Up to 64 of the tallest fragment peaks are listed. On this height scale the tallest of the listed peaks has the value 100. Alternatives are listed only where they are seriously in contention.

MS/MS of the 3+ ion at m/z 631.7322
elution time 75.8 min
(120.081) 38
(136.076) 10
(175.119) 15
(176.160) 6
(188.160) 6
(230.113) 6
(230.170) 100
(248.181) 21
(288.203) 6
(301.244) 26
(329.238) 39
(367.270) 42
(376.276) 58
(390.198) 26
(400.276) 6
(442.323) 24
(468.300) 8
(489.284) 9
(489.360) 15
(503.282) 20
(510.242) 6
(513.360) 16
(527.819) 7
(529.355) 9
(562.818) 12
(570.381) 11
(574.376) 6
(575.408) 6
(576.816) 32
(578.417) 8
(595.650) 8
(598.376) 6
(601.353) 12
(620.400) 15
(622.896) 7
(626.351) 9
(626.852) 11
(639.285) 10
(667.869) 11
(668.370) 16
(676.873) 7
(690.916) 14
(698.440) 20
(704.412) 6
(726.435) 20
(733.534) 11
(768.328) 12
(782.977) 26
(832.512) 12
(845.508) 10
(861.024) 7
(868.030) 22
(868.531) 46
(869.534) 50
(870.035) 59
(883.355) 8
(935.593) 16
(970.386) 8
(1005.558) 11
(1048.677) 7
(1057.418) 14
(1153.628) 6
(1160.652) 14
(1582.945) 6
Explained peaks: Imm-F at 120.08 | whole tag at 230.17 | a1 at 301.24 | b1 at 329.24 | y2^2+ at 367.27 | y1 at 376.28 | b2 at 442.32 | y4^2+ at 468.30 | b3 at 513.36 | b4 at 570.38 | y6^2+ at 598.38 | y8^2+ at 690.92 | b5 at 698.44 | y9^2+ at 726.44 | y2 at 733.53 | y10^2+ at 782.98 | b6 at 845.51 | y4 at 935.59 | y5 at 1048.68 | b9 at 1160.65
ID: [TMT6plex]-VIAGQFLSDK[TMT6plex]K[TMT6plex]
Confidence: 99%
Elemental formula: C79[13C]12H152N17[15N]3O22 | Mass error: +2.3 ppm | Share of listed intensity explained: 46% | Cleavages seen: 9 of 10 | Protein match: 1-phosphatidylinositol 4,5-bisphosphate phosphodiesterase (norpA, P13217) | Protein's organism: Drosophila melanogaster

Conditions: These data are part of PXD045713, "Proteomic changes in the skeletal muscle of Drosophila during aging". Sample organism: Drosophila melanogaster. Sample conditions: run type: fraction series; strain: w1118; material: thorax (skeletal muscle), male; mixed conditions: age 1 week and 8 weeks; fraction: 14. The enzyme used for digestion was trypsin. Spectra from Orbitrap Fusion, fragmentation method HCD.